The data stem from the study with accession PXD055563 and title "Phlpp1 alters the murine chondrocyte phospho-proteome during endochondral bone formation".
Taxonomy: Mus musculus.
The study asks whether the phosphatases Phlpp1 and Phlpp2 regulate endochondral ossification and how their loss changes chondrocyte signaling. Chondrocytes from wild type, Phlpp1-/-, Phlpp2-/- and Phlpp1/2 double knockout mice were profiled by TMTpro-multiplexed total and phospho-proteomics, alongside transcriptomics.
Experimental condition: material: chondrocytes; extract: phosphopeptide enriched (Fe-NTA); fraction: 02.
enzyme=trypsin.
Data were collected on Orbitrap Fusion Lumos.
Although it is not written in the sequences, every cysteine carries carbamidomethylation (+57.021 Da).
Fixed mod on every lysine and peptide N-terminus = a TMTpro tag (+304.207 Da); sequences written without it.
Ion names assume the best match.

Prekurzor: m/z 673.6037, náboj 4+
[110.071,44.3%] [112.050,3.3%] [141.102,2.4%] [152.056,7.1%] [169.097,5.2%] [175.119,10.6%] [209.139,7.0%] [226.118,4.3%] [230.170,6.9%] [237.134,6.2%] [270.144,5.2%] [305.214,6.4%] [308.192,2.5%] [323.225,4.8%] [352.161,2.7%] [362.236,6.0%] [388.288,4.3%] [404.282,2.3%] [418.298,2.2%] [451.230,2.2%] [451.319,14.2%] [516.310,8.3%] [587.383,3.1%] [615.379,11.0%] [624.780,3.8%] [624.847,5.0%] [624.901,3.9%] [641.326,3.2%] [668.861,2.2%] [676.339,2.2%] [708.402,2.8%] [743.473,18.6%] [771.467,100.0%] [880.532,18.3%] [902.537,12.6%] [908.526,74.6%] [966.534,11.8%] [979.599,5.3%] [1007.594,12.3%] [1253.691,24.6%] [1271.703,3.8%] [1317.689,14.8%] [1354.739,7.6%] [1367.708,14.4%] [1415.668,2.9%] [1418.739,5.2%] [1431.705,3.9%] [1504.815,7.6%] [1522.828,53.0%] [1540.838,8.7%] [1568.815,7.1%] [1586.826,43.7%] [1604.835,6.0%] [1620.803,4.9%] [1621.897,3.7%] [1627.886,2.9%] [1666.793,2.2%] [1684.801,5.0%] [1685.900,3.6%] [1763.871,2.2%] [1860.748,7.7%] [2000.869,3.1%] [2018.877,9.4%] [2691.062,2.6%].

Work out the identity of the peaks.
110.071	Imm-H
141.102	int(PA-CO)
169.097	int(PA)
175.119	y1
209.139	int(VH-CO)
226.118	int(PQ)
237.134	int(VH)
270.144	int(PAT)
305.214	cleaved tag
362.236	b1
516.310	b3
587.383	a4
615.379	b4
743.473	a6
771.467	b6
880.532	a7
902.537	y5-CH4SO
908.526	b7
966.534	y5
979.599	a8
1007.594	b8
1317.689	y9-H3PO4
1415.668	y9
1418.739	y10-H3PO4
1586.826	y12-H3PO4
1620.803	y12-CH4SO
1627.886	b15-H3PO4
1666.793	y12-H2O
1684.801	y12
1685.900	y13-H3PO4

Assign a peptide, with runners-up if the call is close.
{"GPGVGVHVPATPQGS[+79.9663]PM[+15.9949]KDR": "99%"}

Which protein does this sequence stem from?
Tubulin-specific chaperone cofactor E-like protein (Tbcel, Q8C5W3), residues 27 to 46.

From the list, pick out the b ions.
b1, b3, b4, b6, b7 and b8.

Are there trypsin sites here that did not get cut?
Yes: after K18 (1 in all).